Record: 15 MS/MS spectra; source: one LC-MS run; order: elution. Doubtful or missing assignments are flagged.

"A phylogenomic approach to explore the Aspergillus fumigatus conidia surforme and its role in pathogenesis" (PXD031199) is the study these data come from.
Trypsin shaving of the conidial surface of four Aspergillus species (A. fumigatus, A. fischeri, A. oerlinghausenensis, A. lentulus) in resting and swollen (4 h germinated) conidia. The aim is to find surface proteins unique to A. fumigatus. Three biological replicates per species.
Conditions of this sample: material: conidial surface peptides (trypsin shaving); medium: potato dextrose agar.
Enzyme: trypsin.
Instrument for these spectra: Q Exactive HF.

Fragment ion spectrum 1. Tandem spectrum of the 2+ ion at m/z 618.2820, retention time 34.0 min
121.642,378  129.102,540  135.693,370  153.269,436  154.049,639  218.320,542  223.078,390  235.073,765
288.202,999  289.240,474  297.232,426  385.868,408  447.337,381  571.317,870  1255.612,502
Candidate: SM(ox)ISDDPADIR
Reliability: moderate
Annotation: 235.07 is b2, 288.20 is y2, 571.32 is y5

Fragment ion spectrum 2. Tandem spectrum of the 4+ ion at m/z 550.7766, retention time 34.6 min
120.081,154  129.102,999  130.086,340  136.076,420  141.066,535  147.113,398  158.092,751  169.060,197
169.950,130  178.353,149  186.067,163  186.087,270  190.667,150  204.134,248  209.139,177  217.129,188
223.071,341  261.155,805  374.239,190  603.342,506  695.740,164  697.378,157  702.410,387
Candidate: NAAGGSHVDSIGHGTHVAGTIGGK
Reliability: high
Mods: none
Cleavages seen: 7 of 23
Annotation: 129.10 is y1-18, 130.09 is y1-17, 147.11 is y1, 158.09 is a2, 169.06 is b2-17, 186.09 is b2, 204.13 is y2, 261.16 is y3, 374.24 is y4, 603.34 is y7, 702.41 is y8

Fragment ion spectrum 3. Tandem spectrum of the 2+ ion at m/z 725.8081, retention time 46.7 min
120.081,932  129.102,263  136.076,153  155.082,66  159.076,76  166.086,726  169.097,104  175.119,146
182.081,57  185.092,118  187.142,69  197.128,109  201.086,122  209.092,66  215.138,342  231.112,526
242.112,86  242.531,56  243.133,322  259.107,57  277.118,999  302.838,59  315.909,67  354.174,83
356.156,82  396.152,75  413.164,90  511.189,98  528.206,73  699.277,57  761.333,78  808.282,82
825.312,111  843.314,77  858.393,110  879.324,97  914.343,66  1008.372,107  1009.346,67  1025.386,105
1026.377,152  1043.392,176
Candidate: GPSGNDGGNSAEIEF
Reliability: very high
Mods: none
Cleavages seen: 7 of 14
Annotation: 120.08 is Imm-F, 155.08 is b2, 159.08 is internal SA, 166.09 is y1, 185.09 is internal PS, 201.09 is internal AE, 215.14 is internal EI-28, 242.11 is b3, 243.13 is internal EI, 277.12 is y2-18, 356.16 is internal PSGN, 396.15 is b5-17, 511.19 is b6-17, 528.21 is b6, 825.31 is b10-18, 843.31 is b10, 914.34 is b11, 1025.39 is b12-18, 1026.38 is b12-17, 1043.39 is b12

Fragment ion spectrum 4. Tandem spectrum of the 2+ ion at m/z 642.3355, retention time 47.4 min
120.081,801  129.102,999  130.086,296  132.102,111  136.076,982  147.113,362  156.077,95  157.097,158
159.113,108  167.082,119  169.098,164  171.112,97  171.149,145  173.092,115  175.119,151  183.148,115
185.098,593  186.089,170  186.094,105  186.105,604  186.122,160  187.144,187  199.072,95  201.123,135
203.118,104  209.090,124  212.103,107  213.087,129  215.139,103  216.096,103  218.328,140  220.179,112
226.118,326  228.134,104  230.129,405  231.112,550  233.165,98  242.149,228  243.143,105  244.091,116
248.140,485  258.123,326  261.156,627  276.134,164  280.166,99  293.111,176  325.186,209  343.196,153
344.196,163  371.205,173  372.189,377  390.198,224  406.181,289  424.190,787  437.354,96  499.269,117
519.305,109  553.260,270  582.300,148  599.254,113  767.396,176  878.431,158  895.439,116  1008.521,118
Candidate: QFIQTLYENK
Reliability: very high
Mods: none
Cleavages seen: 6 of 9
Annotation: 120.08 is Imm-F, 129.10 is y1-18, 130.09 is y1-17, 136.08 is Imm-Y, 147.11 is y1, 243.14 is y2-18, 248.14 is a2, 258.12 is b2-18, 261.16 is y2, 276.13 is b2, 325.19 is internal IQT-18, 343.20 is internal IQT, 371.21 is b3-18, 372.19 is b3-17, 390.20 is y3, 499.27 is b4-18, 553.26 is y4, 767.40 is y6, 878.43 is y7-17

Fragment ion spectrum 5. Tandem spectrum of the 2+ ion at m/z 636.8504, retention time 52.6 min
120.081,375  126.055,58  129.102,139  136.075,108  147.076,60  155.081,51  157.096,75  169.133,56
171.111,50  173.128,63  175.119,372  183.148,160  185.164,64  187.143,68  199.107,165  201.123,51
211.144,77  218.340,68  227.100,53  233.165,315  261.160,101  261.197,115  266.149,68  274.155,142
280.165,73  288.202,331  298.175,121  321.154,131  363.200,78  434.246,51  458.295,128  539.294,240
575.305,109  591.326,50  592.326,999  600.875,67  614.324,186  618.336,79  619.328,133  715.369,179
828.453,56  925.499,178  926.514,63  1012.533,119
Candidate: FLSPITPNDLR
Reliability: very high
Mods: none
Cleavages seen: 7 of 10
Annotation: 120.08 is Imm-F, 175.12 is y1, 233.17 is a2, 261.16 is b2, 280.17 is internal LSP-18, 288.20 is y2, 298.18 is internal LSP, 614.32 is y5, 715.37 is y6, 828.45 is y7, 925.50 is y8, 1012.53 is y9

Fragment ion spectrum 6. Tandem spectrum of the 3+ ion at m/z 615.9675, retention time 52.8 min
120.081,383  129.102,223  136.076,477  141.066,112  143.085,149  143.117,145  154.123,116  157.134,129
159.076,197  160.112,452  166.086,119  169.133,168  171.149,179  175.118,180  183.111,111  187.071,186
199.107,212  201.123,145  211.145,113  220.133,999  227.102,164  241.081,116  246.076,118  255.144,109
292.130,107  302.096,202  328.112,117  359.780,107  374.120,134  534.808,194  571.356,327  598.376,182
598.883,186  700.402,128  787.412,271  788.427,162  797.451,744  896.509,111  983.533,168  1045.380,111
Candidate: DADEEVYQVPESVLPR
Reliability: high
Mods: none
Cleavages seen: 7 of 15
Annotation: 136.08 is Imm-Y, 159.08 is a2, 175.12 is y1, 187.07 is b2, 255.14 is y2-17, 302.10 is b3, 374.12 is internal DEE, 571.36 is y5, 700.40 is y6, 797.45 is y7, 896.51 is y8

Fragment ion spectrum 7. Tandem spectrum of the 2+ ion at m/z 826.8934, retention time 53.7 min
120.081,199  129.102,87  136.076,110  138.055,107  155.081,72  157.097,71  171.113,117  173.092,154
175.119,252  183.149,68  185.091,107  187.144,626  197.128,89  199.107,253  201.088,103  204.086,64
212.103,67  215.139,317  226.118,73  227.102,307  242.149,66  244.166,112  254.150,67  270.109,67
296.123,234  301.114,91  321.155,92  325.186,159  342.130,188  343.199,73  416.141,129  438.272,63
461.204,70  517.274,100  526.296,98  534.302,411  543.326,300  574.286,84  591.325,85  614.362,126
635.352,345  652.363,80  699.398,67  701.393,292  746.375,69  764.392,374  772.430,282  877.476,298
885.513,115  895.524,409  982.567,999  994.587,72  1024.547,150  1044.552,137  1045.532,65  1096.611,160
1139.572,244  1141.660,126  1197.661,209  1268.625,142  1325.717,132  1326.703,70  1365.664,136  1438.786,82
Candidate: EASPES(fo)FLETPVYR
Reliability: high
Mods: formylation on S6
Cleavages seen: 10 of 13
Annotation: 120.08 is Imm-F, 136.08 is Imm-Y, 173.09 is a2, 175.12 is y1, 201.09 is b2, 270.11 is b3-18, 321.16 is y2-17, 342.13 is internal PES(fo), 517.27 is y4-17, 534.30 is y4, 635.35 is y5, 746.38 is y6-18, 764.39 is y6, 877.48 is y7, 1024.55 is y8, 1139.57 is y9, 1268.63 is y10, 1365.66 is y11

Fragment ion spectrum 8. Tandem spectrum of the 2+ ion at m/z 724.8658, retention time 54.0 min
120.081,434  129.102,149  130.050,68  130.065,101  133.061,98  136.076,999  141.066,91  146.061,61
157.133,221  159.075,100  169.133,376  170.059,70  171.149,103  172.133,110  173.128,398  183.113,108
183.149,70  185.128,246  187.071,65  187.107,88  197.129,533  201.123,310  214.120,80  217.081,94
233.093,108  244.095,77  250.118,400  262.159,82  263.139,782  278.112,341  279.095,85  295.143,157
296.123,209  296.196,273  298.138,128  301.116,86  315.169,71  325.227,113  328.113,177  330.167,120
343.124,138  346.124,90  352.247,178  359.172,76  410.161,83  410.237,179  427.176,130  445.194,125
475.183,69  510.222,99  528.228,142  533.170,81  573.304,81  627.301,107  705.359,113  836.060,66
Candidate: SLEDTVVPVVNYN
Reliability: very high
Mods: none
Cleavages seen: 6 of 12
Annotation: 133.06 is y1, 136.08 is Imm-Y, 173.13 is a2, 183.11 is b2-18, 201.12 is b2, 278.11 is y2-18, 279.10 is y2-17, 296.12 is y2, 296.20 is internal VVP, 328.11 is internal EDT-18, 330.17 is b3, 346.12 is internal EDT, 445.19 is b4, 528.23 is b5-18, 573.30 is internal PVVNY, 627.30 is b6-18, 705.36 is y6

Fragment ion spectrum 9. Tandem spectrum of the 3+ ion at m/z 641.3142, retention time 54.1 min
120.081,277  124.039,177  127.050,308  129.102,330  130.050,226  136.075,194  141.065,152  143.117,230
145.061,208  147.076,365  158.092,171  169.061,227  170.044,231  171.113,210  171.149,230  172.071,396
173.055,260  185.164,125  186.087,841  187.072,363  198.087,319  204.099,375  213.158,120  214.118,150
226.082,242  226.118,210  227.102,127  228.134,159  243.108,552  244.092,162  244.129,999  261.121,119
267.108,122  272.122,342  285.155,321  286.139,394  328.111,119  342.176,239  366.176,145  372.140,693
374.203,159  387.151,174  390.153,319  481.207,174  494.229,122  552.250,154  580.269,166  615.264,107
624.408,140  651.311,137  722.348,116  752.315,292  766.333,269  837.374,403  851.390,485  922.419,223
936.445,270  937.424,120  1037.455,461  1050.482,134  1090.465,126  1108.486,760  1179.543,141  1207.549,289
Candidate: DGVDVEHVADAVNAGVLGNA
Reliability: very high
Mods: none
Cleavages seen: 13 of 19
Annotation: 145.06 is a2, 173.06 is b2, 186.09 is y2-18, 187.07 is y2-17, 204.10 is y2, 228.13 is internal AGV, 243.11 is y3-18, 244.09 is y3-17, 244.13 is a3, 261.12 is y3, 272.12 is b3, 285.16 is internal AVN, 286.14 is internal VAD, 342.18 is internal VNAG, 366.18 is internal VEH, 374.20 is y4, 387.15 is b4, 481.21 is internal DVEH, 615.26 is b6, 752.32 is b7, 851.39 is b8, 922.42 is b9, 1037.46 is b10, 1090.47 is b11-18, 1108.49 is b11, 1207.55 is b12

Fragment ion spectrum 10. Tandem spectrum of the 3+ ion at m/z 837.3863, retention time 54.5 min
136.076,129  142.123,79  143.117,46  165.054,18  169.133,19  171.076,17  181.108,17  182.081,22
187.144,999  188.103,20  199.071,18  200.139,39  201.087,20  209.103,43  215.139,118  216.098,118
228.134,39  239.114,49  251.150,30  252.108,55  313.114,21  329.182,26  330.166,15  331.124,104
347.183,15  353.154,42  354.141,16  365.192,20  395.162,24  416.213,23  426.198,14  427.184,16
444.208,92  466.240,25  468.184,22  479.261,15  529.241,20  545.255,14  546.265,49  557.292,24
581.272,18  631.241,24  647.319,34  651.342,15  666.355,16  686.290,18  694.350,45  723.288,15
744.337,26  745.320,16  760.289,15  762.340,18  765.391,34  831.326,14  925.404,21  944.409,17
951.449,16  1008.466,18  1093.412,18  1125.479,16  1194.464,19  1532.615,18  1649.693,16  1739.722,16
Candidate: TINTDIIHAGEGYAEYDTHNLY
Reliability: moderate
Alternatives: TINDTIIHAGEGYAEYDTHNLY (very low)
Annotation under the best match: 136.08 is Imm-Y, 181.11 is internal HA-28, 182.08 is y1, 187.14 is a2, 188.10 is internal NT-28, 200.14 is internal IN-28, 201.09 is internal AE, 209.10 is internal HA, 215.14 is b2, 216.10 is internal NT, 228.13 is internal IN, 239.11 is internal TH, 251.15 is internal IH, 252.11 is internal HN, 313.11 is internal NTD-18, 329.18 is b3, 330.17 is internal TDI, 331.12 is internal NTD, 353.15 is internal THN, 354.14 is internal DTH, 365.19 is internal HNL, 444.21 is internal INTD, 466.24 is internal THNL, 468.18 is internal DTHN, 479.26 is internal DIIH, 529.24 is y4-17, 545.26 is b5, 546.27 is y4, 647.32 is y5, 744.34 is y6-18, 745.32 is y6-17, 762.34 is y6, 925.40 is y7, 1125.48 is y9, 1739.72 is y15

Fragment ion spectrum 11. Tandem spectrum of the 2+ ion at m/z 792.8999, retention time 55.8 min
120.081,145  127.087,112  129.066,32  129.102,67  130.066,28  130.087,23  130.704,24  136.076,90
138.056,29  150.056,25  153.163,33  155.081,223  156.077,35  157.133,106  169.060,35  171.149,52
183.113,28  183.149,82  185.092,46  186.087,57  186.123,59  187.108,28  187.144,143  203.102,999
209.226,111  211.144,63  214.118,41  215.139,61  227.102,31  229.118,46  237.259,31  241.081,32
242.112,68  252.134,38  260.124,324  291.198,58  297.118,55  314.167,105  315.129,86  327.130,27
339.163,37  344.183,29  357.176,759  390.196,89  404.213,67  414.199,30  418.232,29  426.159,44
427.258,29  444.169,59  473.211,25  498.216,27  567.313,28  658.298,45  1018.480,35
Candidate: TIEGQEVNFPLPGPS
Reliability: very high
Mods: none
Cleavages seen: 7 of 14
Annotation: 120.08 is Imm-F, 127.09 is internal PG-28, 155.08 is internal PG, 183.15 is internal PL-28, 185.09 is y2-18, 186.09 is internal GQ, 186.12 is internal VN-28, 187.14 is a2, 203.10 is y2, 211.14 is internal PL, 214.12 is internal VN, 215.14 is b2, 229.12 is internal EV, 242.11 is y3-18, 252.13 is internal PGP, 260.12 is y3, 297.12 is internal EGQ-18, 315.13 is internal EGQ, 339.16 is y4-18, 344.18 is b3, 357.18 is y4, 414.20 is internal GQEV, 444.17 is internal EGQE, 567.31 is y6, 658.30 is b6, 1018.48 is b9

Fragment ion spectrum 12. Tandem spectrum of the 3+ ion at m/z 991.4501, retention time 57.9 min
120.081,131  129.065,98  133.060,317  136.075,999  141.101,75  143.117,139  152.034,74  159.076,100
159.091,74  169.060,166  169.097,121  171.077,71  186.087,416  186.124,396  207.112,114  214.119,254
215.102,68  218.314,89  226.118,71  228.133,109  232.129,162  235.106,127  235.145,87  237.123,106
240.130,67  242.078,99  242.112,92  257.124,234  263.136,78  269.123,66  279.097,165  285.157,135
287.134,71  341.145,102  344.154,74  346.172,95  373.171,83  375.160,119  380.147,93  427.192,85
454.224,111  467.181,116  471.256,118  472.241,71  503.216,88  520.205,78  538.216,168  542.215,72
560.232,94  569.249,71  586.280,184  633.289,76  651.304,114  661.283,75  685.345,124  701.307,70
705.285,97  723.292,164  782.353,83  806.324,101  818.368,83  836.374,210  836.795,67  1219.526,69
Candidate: GQASTDYIYDTSAGAGTYAYVVDSGINVN
Reliability: high
Mods: none
Cleavages seen: 9 of 28
Annotation: 129.07 is internal AG, 133.06 is y1, 136.08 is Imm-Y, 159.08 is internal AS, 169.06 is b2-17, 186.09 is b2, 207.11 is internal YA-28, 214.12 is y2-18, 215.10 is y2-17, 228.13 is internal IN, 232.13 is y2, 235.11 is internal YA, 235.15 is internal YV-28, 257.12 is b3, 263.14 is internal YV, 269.12 is internal QAS-18, 279.10 is internal DY, 285.16 is internal GIN, 287.13 is internal QAS, 344.15 is b4, 346.17 is y3, 373.17 is internal DSGI, 380.15 is internal TDY, 427.19 is b5-18, 542.22 is b6-18, 560.23 is b6, 586.28 is y6-17, 701.31 is y7-17, 705.29 is b7-18, 723.29 is b7, 818.37 is b8-18, 836.37 is b8

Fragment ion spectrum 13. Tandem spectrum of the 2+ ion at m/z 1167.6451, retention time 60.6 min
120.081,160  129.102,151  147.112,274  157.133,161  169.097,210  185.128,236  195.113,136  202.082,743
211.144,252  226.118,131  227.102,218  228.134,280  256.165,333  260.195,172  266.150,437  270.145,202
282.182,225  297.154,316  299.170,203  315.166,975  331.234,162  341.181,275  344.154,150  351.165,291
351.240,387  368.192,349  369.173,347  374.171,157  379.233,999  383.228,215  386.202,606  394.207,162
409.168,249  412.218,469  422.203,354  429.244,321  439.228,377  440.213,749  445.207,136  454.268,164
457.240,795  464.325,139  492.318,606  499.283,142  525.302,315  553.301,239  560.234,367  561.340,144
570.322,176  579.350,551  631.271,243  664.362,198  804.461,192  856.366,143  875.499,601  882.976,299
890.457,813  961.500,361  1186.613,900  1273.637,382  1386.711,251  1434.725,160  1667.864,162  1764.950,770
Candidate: SNLAALPPAILSPQAPEFADALK
Reliability: high
Mods: none
Cleavages seen: 14 of 22
Annotation: 120.08 is Imm-F, 129.10 is y1-18, 147.11 is y1, 157.13 is internal LA-28, 169.10 is internal PA, 185.13 is internal LA, 195.11 is internal PP, 202.08 is b2, 211.14 is internal LP, 226.12 is internal PQ, 227.10 is internal PE, 228.13 is internal NL, 256.17 is internal LAA, 260.20 is y2, 266.15 is internal PPA, 282.18 is internal ALP, 297.15 is b3-18, 299.17 is internal NLA, 315.17 is b3, 331.23 is y3, 368.19 is b4-18, 369.17 is b4-17, 374.17 is internal PEF, 379.23 is internal ALPP, 386.20 is b4, 394.21 is internal PQAP, 429.24 is a5, 439.23 is b5-18, 440.21 is b5-17, 445.21 is internal APEF, 457.24 is b5, 492.32 is internal PPAIL, 499.28 is y5-18, 553.30 is b6-17, 560.23 is internal PEFAD, 570.32 is b6, 579.35 is internal PPAILS, 631.27 is internal PEFADA, 664.36 is y6, 882.98 is y17^2, 890.46 is y8, 961.50 is y9, 1186.61 is y11, 1273.64 is y12, 1386.71 is y13, 1764.95 is y17

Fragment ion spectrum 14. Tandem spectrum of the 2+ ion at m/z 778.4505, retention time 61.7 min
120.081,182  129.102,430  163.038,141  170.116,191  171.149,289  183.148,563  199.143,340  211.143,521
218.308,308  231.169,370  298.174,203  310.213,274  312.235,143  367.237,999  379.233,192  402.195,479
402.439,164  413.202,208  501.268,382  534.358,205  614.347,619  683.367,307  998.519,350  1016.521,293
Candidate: SAKDVLSIDSPLVVL
Reliability: high
Mods: none
Cleavages seen: 5 of 14
Annotation: 231.17 is y2, 298.17 is internal SPL, 310.21 is internal PLV, 402.20 is b4, 413.20 is internal IDSP, 501.27 is b5, 614.35 is b6, 683.37 is b7-18, 998.52 is b10-18, 1016.52 is b10

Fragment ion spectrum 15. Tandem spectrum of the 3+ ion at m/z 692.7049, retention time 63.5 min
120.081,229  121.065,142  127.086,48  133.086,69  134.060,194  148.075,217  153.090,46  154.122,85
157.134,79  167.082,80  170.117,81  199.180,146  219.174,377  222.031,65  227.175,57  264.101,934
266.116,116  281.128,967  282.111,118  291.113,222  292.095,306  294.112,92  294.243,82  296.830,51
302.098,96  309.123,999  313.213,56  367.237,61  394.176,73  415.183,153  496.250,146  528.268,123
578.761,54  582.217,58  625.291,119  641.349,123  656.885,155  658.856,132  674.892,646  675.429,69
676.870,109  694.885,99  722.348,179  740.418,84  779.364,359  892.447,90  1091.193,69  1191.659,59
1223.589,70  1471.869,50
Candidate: ILIDDAIVPSFLGPESSRF
Reliability: high
Mods: none
Cleavages seen: 8 of 18
Annotation: 120.08 is Imm-F, 148.08 is y1-18, 199.18 is a2, 227.18 is b2, 496.25 is y4, 625.29 is y5, 641.35 is b6, 722.35 is y6, 779.36 is y7, 892.45 is y8, 1223.59 is y11